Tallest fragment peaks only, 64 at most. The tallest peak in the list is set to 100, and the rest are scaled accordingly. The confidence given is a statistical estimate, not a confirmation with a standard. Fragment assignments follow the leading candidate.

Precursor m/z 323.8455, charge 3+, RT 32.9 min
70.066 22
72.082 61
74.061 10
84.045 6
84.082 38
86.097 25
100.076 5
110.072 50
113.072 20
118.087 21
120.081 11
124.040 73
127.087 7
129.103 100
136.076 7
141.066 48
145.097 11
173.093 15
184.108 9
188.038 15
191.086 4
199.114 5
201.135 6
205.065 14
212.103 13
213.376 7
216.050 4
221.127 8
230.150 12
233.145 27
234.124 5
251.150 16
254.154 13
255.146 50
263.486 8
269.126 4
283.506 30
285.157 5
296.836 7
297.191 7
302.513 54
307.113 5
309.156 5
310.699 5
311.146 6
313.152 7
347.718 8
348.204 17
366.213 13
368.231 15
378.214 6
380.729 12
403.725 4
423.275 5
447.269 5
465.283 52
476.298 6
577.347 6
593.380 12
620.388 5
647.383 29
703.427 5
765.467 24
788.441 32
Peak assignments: imm(V) at 72.082, prec-64(3+) at 302.513, y4 at 465.283, imm(H) at 110.072, y2 at 255.146, b2-64 at 141.066, imm(K-17) at 84.082, b8-64 at 788.441, y4(2+) at 233.145, imm(L/I) at 86.097, y7 at 765.467, imm(P) at 70.066, y1 at 118.087, internal PLH at 348.204, y3 at 368.231, b2 at 205.065, b3-64 at 212.103, y5 at 593.380, imm(T) at 74.061, y6(2+) at 347.718, b4-64 at 313.152, y5(2+) at 297.191, internal KPLH at 476.298, y1-18 at 100.076
Top candidate: GM(+15.99)ATKPLHV
How sure: 0.99
Modifications: oxidation on M2
Formula: C42H72N12O12S
Theoretical neutral mass: 968.5113 Da
Precursor mass error: +3.4 ppm
Matched intensity: 54%
Backbone bonds with an ion: 7 of 8
Source protein: NGFI-A-binding protein 2 (NAB2, Q15742)
Taxon: Homo sapiens
Residues whose order the peaks leave open: G1-M2

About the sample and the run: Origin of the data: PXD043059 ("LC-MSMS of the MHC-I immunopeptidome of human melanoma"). The sample was obtained from Homo sapiens. Recorded for this sample: extract: MHC class I immunoprecipitated peptides. Enzyme field: none; sample not digested. MS instrument: orbitrap.